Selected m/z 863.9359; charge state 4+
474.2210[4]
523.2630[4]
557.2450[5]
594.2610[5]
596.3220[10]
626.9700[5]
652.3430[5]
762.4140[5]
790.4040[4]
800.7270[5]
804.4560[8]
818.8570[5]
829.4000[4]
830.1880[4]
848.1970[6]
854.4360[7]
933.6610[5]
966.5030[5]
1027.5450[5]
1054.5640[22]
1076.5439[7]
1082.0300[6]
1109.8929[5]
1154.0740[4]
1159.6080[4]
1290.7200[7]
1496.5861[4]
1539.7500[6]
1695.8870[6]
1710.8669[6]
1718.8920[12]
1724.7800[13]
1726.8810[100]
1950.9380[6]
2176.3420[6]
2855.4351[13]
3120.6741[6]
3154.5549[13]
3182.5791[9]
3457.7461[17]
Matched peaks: no assignments
First choice: unknown
Observed mass: 3451.714 Da

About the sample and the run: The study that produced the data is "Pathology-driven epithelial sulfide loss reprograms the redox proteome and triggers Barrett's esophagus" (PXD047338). Organism of origin: Homo sapiens. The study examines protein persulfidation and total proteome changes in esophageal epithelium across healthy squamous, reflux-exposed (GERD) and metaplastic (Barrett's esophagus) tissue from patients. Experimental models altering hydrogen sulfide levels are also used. The sample: material: esophageal biopsy. The sample was digested using trypsin. The spectra were recorded on timsTOF Pro 2.